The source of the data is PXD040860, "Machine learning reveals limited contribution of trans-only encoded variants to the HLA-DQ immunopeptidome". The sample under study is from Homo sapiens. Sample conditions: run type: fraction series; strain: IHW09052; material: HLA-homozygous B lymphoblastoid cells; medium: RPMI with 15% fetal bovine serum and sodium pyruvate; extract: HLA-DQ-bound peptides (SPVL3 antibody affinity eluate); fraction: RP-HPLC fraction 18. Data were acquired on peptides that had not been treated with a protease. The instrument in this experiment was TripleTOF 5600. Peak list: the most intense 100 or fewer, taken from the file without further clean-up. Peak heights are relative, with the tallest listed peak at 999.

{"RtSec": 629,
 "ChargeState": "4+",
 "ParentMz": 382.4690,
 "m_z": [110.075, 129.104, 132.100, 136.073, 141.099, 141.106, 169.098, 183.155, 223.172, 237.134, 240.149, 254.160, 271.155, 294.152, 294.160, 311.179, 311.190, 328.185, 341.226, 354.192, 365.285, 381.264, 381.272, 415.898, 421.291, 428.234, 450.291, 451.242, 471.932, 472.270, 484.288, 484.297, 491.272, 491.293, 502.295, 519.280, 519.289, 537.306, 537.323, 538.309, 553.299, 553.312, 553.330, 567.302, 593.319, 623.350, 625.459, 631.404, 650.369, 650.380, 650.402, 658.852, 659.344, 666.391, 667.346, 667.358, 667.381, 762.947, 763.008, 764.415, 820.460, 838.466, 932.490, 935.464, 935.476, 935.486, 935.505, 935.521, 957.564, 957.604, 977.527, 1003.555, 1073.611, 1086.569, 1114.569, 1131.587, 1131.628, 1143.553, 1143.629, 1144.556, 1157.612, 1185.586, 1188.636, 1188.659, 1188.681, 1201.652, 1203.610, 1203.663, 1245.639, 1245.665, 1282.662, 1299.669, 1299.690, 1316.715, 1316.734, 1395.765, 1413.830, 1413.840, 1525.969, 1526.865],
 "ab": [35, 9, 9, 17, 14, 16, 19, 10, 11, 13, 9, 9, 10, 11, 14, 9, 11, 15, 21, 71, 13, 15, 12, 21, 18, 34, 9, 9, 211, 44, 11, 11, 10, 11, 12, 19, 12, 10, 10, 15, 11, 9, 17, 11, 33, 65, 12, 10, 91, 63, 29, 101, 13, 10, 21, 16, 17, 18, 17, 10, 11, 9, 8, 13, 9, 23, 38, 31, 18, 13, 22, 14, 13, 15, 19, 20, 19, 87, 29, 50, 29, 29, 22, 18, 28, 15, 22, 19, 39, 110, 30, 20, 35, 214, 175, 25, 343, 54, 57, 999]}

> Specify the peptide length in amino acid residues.
Length: 15 residues.

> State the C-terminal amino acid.
Leucine or isoleucine (L/I)

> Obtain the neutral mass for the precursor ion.
1525.847 Da, obtained as 4 × (m/z − 1.00728).

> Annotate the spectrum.
132.100 -> y1 +L | 553.330 -> y5 | 650.369 -> y6 +P | 838.466 -> y8 +ST | 935.505 -> y9 +P | 1188.659 -> y11 +PR | 1245.665 -> y12 +G | 623.350 -> y12²⁺ | 415.898 -> y12³⁺ | 1316.715 -> y13 +A | 658.852 -> y13²⁺ | 471.932 -> y14³⁺ +P | 354.192 -> y14⁴⁺ | 1395.765 -> b14 | 240.149 -> y4-NH3²⁺ | 820.460 -> y8-H2O | 1073.611 -> y10-H2O | 537.306 -> y10-H2O²⁺ | 1299.690 -> y13-NH3 | 183.155 -> a2 | 1526.865 -> p | 311.179 -> int GPR | 519.280 -> int PGRAH | 472.270 -> y14³⁺ M+1 | 659.344 -> y13²⁺ M+1

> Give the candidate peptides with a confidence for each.
LPAGPRPSTPGRAHL (confidence 0.99)